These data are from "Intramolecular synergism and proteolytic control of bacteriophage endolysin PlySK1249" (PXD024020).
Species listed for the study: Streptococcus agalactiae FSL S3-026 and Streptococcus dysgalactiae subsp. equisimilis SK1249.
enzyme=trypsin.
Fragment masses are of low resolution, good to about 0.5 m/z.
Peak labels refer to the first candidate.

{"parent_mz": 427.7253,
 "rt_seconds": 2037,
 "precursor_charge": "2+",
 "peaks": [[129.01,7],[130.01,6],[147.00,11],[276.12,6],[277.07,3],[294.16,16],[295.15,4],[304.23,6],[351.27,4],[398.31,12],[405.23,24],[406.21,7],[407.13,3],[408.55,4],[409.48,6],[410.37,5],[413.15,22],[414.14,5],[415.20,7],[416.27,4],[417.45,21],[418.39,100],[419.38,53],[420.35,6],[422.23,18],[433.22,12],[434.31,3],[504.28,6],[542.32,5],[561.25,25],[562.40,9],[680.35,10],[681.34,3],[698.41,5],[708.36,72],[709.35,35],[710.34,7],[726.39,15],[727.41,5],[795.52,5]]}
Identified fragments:
147.00,y1
294.16,y2
351.27,y3
422.23,y4
698.41,y6
304.23,b2
433.22,b3
504.28,b4
561.25,b5
708.36,b6
415.20,b3-H2O
405.23,a3
680.35,y6-H2O or a6
418.39,p-H2O²⁺
434.31,b3+i
562.40,b5+i
709.35,b6+i
Sequence: RFEAGFK [90%]
Elemental formula: C40H59N11O10; Monoisotopic mass: 853.4446 Da; Precursor error: -10.0 ppm; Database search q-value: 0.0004; Stretches of unproven order: none